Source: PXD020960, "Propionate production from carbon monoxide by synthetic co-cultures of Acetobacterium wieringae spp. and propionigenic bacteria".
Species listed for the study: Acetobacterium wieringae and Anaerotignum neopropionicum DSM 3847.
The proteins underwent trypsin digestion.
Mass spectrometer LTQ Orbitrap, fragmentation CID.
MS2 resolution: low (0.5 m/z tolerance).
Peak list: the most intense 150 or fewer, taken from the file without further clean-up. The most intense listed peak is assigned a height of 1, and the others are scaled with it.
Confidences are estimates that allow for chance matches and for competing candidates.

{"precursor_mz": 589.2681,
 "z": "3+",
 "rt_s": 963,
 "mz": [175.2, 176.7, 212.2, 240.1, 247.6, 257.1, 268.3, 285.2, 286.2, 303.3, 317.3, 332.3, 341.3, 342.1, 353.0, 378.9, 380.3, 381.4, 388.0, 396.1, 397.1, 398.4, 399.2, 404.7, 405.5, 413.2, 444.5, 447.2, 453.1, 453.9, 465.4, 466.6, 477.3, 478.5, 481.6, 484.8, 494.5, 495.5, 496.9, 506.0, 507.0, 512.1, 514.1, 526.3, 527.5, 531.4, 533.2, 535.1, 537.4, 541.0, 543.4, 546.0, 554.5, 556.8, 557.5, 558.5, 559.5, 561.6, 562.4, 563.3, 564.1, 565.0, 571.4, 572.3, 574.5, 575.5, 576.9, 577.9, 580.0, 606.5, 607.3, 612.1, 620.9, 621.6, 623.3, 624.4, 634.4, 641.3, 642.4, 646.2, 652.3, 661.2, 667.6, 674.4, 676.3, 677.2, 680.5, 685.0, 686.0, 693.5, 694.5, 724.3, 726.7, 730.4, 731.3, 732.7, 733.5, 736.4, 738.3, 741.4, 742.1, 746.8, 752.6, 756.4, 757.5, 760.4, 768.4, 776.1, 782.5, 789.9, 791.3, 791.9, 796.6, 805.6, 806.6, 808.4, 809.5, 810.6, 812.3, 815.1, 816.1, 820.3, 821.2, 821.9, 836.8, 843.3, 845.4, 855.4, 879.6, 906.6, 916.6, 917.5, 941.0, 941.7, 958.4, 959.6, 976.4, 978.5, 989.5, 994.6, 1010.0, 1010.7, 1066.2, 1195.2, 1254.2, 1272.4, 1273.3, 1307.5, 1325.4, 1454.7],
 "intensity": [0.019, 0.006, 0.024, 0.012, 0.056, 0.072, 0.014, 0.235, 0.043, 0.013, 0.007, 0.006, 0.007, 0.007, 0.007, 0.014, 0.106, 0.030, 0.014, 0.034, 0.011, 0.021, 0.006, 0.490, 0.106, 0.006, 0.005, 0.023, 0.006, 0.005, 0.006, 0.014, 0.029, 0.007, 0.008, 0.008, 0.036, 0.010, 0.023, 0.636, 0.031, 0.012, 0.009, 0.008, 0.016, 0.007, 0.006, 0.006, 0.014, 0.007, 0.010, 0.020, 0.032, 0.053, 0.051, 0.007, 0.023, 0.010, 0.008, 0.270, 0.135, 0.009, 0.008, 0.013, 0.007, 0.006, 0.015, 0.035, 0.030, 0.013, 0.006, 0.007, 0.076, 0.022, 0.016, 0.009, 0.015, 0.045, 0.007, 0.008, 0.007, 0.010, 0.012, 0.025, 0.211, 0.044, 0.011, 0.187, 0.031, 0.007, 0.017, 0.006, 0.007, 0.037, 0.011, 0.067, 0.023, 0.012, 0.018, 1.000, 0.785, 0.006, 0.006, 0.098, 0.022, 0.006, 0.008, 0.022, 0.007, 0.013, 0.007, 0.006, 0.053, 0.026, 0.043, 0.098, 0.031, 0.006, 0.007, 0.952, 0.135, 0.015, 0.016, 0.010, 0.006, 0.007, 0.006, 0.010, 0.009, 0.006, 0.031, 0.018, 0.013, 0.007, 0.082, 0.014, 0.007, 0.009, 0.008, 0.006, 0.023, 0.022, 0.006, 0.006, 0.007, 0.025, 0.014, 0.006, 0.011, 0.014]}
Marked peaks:
- 247.6: y3++
- 257.1: a2
- 285.2: b2
- 380.3: b3-H2O
- 381.4: b3-H2O isotope
- 398.4: b3
- 399.2: b3 isotope
- 404.7: y6++
- 477.3: y3-NH3
- 478.5: y3-NH3 isotope
- 496.9: y8-H2O++
- 506.0: y8++
- 563.3: y9++ or b10-H2O++
- 564.1: b10-NH3++
- 620.9: y10++
- 641.3: b5
- 642.4: b5 isotope
- 685.0: y11++
- 741.4: y12++
- 756.4: b6
- 757.5: b6 isotope
- 796.6: b13++
- 808.4: y6
- 809.5: y6 isotope
- 815.1: y13++
- 958.4: b8
- 959.6: b8 isotope
- 1272.4: b11
- 1273.3: b11 isotope
Interpretation: HFIQDDSDNAEYRR
Conf.: 0.99
PTMs: none
Monoisotopic mass: 1764.7816 Da
Precursor mass error: +0.5 ppm
Explained intensity: 62%
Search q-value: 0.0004
Precursor neutral mass: 1764.782 Da
Termini: one end was not made by the enzyme
Stretches of unproven order: S7-D8, N9-E11, Y12-R13